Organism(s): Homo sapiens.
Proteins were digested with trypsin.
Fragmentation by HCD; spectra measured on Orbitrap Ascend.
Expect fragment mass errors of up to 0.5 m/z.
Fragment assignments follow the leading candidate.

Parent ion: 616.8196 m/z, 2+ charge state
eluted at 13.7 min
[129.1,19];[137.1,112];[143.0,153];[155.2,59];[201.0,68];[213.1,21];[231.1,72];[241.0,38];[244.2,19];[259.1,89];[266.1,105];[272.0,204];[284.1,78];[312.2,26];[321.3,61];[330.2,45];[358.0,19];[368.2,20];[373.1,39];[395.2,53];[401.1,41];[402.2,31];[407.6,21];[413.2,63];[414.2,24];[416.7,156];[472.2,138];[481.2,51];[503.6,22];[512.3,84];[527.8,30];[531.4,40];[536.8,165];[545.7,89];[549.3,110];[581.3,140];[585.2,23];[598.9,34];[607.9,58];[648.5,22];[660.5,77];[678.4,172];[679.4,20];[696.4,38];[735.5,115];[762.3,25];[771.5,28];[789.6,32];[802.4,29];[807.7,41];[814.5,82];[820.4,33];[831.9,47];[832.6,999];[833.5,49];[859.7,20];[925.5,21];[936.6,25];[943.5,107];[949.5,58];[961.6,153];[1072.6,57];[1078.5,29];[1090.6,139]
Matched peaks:
155.2 → y1
284.1 → y2
413.2 → y3
512.3 → y4
648.5 → y5
735.5 → y6
832.6 → y7
416.7 → y7(2+)
961.6 → y8
1090.6 → y9
545.7 → y9(2+)
581.3 → y10(2+)
143.0 → b2
272.0 → b3
401.1 → b4
585.2 → b6
820.4 → b8
949.5 → b9
1078.5 → b10
137.1 → y1-18
266.1 → y2-18
395.2 → y3-18
814.5 → y7-18
943.5 → y8-18
1072.6 → y9-18
536.8 → y9-18(2+)
802.4 → b8-18
244.2 → a3
373.1 → a4
607.9 → p-18(2+)
414.2 → y3 iso1
833.5 → y7 iso1
What it could be:
#1 AAEEPSK[Label:13C(6)15N(2)]VEEK[Label:13C(6)15N(2)], probability 0.99
Explained intensity: 70% | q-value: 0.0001 | Organism: Homo sapiens | Measured neutral mass: 1231.625 Da | Order not shown by the fragments: none